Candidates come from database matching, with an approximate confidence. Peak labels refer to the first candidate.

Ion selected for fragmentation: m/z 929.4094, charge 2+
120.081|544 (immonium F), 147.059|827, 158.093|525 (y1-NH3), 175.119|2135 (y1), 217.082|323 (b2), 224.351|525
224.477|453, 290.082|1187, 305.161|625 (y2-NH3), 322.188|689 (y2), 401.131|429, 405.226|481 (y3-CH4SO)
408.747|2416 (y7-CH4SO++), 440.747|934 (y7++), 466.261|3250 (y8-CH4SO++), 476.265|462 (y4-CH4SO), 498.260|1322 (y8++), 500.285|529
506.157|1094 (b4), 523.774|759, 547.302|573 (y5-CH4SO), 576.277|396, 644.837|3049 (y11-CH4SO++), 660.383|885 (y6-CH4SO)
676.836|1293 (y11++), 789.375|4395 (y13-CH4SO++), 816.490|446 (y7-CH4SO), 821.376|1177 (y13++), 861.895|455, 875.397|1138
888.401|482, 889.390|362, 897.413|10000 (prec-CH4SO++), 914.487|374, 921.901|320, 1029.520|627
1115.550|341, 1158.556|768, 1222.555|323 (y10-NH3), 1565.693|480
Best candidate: TDC[+71.0371]DIEDDRLAAM[+15.9949]FR
Probability correct: 90%
From protein: Acetyl-CoA carboxylase 1 (ACACA, Q13085)
Position in protein: 1295-1309

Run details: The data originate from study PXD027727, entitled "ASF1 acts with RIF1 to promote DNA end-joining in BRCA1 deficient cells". The biological material was derived from Homo sapiens. Experimental condition: strain: HEK293T; material: cells; genotype: SFB tag knock-in at endogenous RIF1 N-terminus; treatment: bait: SFB-RIF1; extract: soluble fraction, tandem affinity purification. Cleaved with trypsin. For these measurements the instrument was Q Exactive HF and fragmentation was done by HCD.